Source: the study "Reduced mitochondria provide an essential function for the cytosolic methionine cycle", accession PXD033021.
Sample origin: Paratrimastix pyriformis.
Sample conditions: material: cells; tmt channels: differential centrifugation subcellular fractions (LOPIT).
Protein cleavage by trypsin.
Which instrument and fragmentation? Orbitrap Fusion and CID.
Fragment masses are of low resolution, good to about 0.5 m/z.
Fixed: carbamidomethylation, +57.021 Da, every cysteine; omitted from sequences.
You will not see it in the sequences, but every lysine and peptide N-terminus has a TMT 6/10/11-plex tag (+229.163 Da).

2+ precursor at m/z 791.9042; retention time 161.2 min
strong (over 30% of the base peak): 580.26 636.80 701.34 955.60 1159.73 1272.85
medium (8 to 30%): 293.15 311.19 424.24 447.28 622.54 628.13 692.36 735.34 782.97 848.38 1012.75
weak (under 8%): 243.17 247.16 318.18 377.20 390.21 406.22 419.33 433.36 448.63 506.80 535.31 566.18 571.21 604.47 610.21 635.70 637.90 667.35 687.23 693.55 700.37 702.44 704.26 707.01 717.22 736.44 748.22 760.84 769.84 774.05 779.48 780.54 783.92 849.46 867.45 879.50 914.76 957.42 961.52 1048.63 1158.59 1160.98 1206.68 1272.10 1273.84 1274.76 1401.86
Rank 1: FGTSLGYGFIEY 99%
Modifications: only the fixed ones; Precursor mass error: +1.3 ppm; Share of listed intensity explained: 52%; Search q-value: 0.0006; Protein match: RRM domain-containing protein (PAPYR_6691, A0ABQ8UH71); Residues: 52-63; Termini: one end was not made by the enzyme
Peak annotations: [(311.19, "y2+"), (424.24, "y3+"), (571.21, "y4+"), (628.13, "y5+"), (848.38, "y7+"), (961.52, "y8+"), (1048.63, "y9+"), (377.20, "b1+"), (535.31, "b3+"), (622.54, "b4+"), (735.34, "b5+"), (955.60, "b7+"), (1012.75, "b8+"), (1159.73, "b9+"), (1272.85, "b10+"), (1401.86, "b11+"), (293.15, "y2-H2O+"), (610.21, "y5-H2O+"), (604.47, "b4-H2O+"), (782.97, "parent-H2O++"), (736.44, "b5+ M+1"), (849.46, "y7+ M+1"), (1273.84, "b10+ M+1")]